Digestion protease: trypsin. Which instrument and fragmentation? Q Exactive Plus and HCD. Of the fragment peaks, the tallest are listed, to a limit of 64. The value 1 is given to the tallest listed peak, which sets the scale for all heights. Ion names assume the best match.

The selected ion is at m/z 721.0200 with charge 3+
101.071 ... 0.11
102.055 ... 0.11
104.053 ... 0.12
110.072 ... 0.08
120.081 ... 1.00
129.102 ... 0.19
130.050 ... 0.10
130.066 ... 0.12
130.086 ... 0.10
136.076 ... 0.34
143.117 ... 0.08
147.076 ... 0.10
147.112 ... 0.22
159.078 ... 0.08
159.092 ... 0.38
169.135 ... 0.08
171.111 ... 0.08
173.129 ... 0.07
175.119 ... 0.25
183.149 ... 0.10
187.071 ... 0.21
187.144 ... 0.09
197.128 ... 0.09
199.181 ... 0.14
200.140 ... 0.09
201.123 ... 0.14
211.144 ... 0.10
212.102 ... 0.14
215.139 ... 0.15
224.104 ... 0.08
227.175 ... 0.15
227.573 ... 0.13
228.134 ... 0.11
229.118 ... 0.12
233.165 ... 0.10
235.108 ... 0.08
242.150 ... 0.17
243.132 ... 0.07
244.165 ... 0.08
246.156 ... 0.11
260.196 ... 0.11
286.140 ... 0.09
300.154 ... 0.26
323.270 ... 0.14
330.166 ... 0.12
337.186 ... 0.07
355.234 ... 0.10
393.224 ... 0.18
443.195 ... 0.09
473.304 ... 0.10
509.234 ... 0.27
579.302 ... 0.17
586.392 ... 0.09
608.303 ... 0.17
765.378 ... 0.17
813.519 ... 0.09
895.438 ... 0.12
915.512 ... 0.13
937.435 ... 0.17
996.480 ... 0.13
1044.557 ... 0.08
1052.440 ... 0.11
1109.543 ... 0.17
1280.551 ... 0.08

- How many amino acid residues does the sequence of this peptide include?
  It has 18 residues.

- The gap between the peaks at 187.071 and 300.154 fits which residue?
  A residue mass of 113.084, that of leucine or isoleucine (L/I), matches the observed gap of 113.083.

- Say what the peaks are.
  175.119 = y1 +R, 246.156 = y2 +A, 393.224 = y3 +F, 579.302 = y4 +W, 765.378 = y5 +W, 937.435 = y7 +GD, 1052.440 = y8 +D, 1280.551 = y10 +NN, 187.071 = b2 +GE, 300.154 = b3 +I, 159.078 = a2, 355.234 = internal-ILQ, 101.071 = imm Q, 102.055 = imm E, 120.081 = imm F, 159.092 = imm W

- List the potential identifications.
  {"GEILQIINNNDGDWWFAR": "99%"}

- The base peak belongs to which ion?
  You are looking at imm F at m/z 120.081, which corresponds to the immonium ion of phenylalanine.

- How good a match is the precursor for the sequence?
  theoretical_mz=721.0202; error=-0.3 ppm.